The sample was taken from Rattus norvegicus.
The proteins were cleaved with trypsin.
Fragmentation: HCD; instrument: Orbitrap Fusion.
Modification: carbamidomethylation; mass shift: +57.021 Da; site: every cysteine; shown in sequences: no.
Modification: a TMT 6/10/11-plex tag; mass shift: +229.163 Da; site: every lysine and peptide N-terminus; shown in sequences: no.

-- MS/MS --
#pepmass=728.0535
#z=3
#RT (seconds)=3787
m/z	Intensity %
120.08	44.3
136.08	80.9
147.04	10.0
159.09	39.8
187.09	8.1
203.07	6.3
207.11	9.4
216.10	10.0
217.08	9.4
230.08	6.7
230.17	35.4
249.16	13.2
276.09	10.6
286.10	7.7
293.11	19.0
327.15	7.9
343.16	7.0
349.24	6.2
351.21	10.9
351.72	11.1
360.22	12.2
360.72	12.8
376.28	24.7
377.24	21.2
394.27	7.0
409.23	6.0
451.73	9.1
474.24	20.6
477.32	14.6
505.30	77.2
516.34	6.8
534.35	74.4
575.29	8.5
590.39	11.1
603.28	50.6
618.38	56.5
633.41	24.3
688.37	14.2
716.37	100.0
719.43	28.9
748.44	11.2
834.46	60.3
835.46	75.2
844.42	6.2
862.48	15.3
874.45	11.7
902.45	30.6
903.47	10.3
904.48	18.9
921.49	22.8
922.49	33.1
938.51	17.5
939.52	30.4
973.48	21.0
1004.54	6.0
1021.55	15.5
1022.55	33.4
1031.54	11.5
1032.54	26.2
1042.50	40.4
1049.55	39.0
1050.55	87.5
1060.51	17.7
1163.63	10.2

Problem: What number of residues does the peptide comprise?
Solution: A total of 15 residues.

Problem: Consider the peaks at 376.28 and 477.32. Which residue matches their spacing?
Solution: The gap is 101.04, which matches threonine (T), residue mass 101.05.

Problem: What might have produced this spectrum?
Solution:
1) EDELWASFLNDVGTK | 99%

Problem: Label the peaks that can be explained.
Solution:
  716.37 b4
  534.35 y3
  603.28 b3
  120.08 imm F
  1042.50 b7-18
  159.09 imm W
  230.17 cleaved tag
  902.45 b5
  376.28 y1
  633.41 y4
  973.48 b6
  474.24 b2
  1060.51 b7
  862.48 y6
  477.32 y2
  688.37 a4
  874.45 a5
  748.44 y5
  903.47 y14-18^2
  575.29 a3
  343.16 internal LND
  516.34 y3-18

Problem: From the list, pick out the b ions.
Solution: b2, b3, b4, b5, b6 and b7.

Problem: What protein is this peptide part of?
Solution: Craniofacial development protein 1 (Cfdp1, Q75UQ2), residues 106 to 120.

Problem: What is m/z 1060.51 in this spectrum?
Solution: The ion b7 gives the peak at m/z 1060.51; it corresponds to the first 7 residues (EDELWAS), charge 1+.

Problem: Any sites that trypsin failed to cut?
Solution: Zero missed sites.